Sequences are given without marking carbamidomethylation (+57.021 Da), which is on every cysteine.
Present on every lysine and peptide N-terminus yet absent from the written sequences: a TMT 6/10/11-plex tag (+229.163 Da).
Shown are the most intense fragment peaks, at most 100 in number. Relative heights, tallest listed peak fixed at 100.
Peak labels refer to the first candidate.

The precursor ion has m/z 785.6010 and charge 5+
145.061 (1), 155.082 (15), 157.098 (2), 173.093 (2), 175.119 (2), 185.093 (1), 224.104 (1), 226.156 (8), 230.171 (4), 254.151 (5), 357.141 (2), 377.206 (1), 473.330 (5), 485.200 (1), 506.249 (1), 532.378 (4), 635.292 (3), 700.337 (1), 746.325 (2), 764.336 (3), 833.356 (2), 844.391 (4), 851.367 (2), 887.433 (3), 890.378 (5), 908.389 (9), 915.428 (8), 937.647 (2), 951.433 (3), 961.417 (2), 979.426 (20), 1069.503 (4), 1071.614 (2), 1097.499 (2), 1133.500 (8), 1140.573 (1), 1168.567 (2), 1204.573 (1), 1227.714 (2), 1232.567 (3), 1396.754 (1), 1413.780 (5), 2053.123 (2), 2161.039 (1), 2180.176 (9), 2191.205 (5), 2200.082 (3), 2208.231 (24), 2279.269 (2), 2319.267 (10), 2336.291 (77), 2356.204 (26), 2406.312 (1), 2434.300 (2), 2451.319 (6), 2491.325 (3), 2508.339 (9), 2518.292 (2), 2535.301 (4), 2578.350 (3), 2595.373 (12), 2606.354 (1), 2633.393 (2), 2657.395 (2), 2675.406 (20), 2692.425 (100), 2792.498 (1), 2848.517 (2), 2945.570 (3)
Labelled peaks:
m/z 175.119: y1 +R
m/z 532.378: y2 +K
m/z 1071.614: y7
m/z 1227.714: y8 +R
m/z 1413.780: y10 +GE
m/z 2208.231: y16
m/z 2279.269: y17 +A
m/z 2336.291: y18 +G
m/z 2451.319: y19 +N[Deamidated]
m/z 2508.339: y20 +G
m/z 2595.373: y21 +S
m/z 2692.425: y22 +P
m/z 2848.517: y24 +GV
m/z 2945.570: y25 +P
m/z 377.206: b1 +M[Oxidation]
m/z 506.249: b2 +E
m/z 635.292: b3 +E
m/z 764.336: b4 +E
m/z 851.367: b5 +S
m/z 908.389: b6 +G
m/z 979.426: b7 +A
m/z 1133.500: b9 +PG
m/z 1232.567: b10 +V
m/z 1396.754: y10-NH3
m/z 2191.205: y16-NH3
m/z 2319.267: y18-NH3
m/z 2434.300: y19-NH3
m/z 2491.325: y20-NH3
m/z 2578.350: y21-NH3
m/z 2675.406: y22-NH3
m/z 700.337: b4-CH4SO
m/z 746.325: b4-H2O
m/z 833.356: b5-H2O
m/z 844.391: b6-CH4SO
m/z 890.378: b6-H2O
m/z 915.428: b7-CH4SO
m/z 961.417: b7-H2O
m/z 1069.503: b9-CH4SO
m/z 1168.567: b10-CH4SO
m/z 951.433: a7
m/z 1204.573: a10
m/z 145.061: int(SG)
m/z 155.082: int(PG)
m/z 157.098: int(GV)
m/z 185.093: int(PS)
m/z 254.151: int(PGV)
m/z 357.141: int(PSGN[Deamidated])
m/z 485.200: int(PSGN[Deamidated]GA)
m/z 230.171: tag ion
Leading candidate: M[Oxidation]EEESGAPGVPSGN[Deamidated]GAPGPKGEGERPAQNEKR
Match confidence: very strong
Mods: oxidation on M1 and deamidation on N14
Calculated monoisotopic mass: 3922.9688 Da
Mass error: -0.0 ppm
Protein match: Heterogeneous nuclear ribonucleoprotein M (HNRNPM, P52272)
Species: Homo sapiens

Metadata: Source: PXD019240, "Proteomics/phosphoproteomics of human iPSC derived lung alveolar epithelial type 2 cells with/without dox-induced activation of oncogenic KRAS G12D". Derived from Homo sapiens. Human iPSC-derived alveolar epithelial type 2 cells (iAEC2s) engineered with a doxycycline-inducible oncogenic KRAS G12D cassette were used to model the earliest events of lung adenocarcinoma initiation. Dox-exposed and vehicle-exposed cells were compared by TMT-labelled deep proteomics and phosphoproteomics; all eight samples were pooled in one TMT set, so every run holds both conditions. Enzyme: trypsin. Data were collected on Q Exactive HF-X. These are deconvoluted peaks, so an ion of higher charge, the precursor included, can appear at its 1+ m/z.